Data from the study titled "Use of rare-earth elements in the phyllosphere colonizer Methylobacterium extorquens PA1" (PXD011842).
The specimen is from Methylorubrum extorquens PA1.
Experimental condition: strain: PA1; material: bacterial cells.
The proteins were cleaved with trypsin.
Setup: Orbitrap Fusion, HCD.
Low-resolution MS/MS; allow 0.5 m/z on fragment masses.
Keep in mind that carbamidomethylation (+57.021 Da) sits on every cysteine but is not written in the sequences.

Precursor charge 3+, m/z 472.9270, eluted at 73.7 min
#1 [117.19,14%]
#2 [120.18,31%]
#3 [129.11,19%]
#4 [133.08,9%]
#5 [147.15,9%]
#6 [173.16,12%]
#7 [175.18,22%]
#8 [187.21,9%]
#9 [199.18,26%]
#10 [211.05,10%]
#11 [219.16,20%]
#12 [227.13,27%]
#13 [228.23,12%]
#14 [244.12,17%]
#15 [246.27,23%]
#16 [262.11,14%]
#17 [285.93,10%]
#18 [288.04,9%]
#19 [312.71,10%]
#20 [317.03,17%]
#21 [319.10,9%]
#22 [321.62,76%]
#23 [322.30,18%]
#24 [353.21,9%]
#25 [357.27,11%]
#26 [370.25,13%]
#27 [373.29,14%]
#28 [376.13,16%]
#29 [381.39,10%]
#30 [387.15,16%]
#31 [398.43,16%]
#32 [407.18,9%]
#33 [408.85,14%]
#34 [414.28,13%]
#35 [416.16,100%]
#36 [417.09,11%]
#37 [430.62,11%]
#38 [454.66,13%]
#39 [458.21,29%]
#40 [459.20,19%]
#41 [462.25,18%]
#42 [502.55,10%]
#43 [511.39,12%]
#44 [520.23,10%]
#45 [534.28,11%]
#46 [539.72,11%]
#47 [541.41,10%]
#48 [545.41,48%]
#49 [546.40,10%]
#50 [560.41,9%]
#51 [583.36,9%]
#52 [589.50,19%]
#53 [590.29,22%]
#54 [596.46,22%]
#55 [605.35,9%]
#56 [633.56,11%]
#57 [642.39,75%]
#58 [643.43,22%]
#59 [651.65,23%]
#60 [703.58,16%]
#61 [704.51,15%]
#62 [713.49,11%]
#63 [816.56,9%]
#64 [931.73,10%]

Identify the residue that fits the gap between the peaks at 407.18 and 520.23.
Delta = 113.05; match: leucine or isoleucine (L/I) (residue mass 113.08).

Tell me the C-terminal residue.
Arginine (R)

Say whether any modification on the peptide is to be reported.
No reportable modification.

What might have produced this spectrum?
FVCLLAAPEGIAR (prob. 0.99)

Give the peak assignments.
120.18	imm(F)
175.18	y1
219.16	a2
246.27	y2
321.62	y6^2+
357.27	y7^2+
407.18	b3
416.16	y4
417.09	y4 iso1
520.23	b4
545.41	y5
546.40	y5 iso1
633.56	b5
642.39	y6
643.43	y6 iso1
713.49	y7

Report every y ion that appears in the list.
y1, y2, y4, y5, y6 and y7.

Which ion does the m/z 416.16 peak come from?
The signal at m/z 416.16 is annotated y4: the last 4 residues (GIAR), charge 1+.

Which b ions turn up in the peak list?
b3, b4 and b5.

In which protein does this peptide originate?
Uracil phosphoribosyltransferase (upp, A0A1S1P807), residues 164 to 176.